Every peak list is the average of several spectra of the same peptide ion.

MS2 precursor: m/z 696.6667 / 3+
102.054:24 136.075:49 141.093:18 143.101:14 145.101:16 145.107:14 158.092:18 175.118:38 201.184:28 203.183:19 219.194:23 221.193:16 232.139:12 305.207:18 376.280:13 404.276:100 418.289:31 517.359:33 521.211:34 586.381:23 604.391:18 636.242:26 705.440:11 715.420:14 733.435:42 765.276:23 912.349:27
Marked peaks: y1 +R = 175.118 | y2 +G = 232.139 | y4 +Q[Deamidated]C[Carbamidomethyl] = 521.211 | y5 +D = 636.242 | y6 +E = 765.276 | y7 +F = 912.349 | b1 +[iTRAQ8plex]-V = 404.276 | b2 +I = 517.359 | b3 +S = 604.391 | b4 +E = 733.435 | y1-NH3 = 158.092 | b3-H2O = 586.381 | b4-H2O = 715.420 | a1 = 376.280 | a4 = 705.440 | imm. E = 102.054 | tag ion = 305.207
What it could be:
1. [iTRAQ8plex]-VISELGDSAFEDQ[Deamidated]C[Carbamidomethyl]GR: 0.99
Modified residues: an iTRAQ 8-plex tag on the N-terminus, deamidation on Q13 and carbamidomethylation on C14
Molecular formula: C80[13C]7H138N23[15N]O33S
Calculated monoisotopic mass: 2086.9784 Da
Matched intensity: 68%
Protein: Beta carbonic anhydrase 1, chloroplastic (BCA1, P27140)
Taxon: Arabidopsis thaliana
Order taken from the database: L5-A9, Q13-C14

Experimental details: Biological source: Arabidopsis thaliana. Which fragmentation method? HCD.